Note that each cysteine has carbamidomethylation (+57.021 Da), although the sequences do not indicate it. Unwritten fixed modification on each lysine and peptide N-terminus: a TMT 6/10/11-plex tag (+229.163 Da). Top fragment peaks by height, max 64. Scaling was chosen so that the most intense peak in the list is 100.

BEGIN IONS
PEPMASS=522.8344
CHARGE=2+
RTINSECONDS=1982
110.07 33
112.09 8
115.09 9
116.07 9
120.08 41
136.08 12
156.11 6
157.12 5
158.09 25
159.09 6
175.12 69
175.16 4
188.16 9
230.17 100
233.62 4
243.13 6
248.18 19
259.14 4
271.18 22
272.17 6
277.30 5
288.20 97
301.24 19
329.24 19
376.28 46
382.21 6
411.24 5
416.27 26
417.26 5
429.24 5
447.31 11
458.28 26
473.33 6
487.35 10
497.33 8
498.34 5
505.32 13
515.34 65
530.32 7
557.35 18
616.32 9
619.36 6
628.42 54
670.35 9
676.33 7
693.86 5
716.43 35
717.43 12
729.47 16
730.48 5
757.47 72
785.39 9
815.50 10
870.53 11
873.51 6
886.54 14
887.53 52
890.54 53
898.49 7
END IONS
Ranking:
- VSVLELR, probable, 95%
Modifications: only the fixed ones; Molecular formula: C44[13C]4H86N11[15N]O13; Monoisotopic mass: 1043.6542 Da; Mass error: +0.1 ppm; Matched intensity: 56%; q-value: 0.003; Source protein: Transmembrane protein 132A (TMEM132A, Q24JP5); Residues: 634-640; Residues the ladder does not order: none
Labelled peaks: 112.09 -> imm. R-NH3; 158.09 -> y1-NH3; 175.12 -> y1; 230.17 -> whole tag; 243.13 -> int. LE; 271.18 -> y2-NH3; 288.20 -> y2; 301.24 -> a1; 329.24 -> b1; 416.27 -> b2; 429.24 -> int. SVLE; 487.35 -> a3; 497.33 -> b3-H2O; 515.34 -> b3; 530.32 -> y4; 628.42 -> b4; 716.43 -> y6; 729.47 -> a5; 757.47 -> b5

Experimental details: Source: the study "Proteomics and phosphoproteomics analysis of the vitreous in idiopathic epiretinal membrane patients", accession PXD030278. The biological material was derived from Homo sapiens. Digest: trypsin. Measured on Orbitrap Exploris 480 (HCD).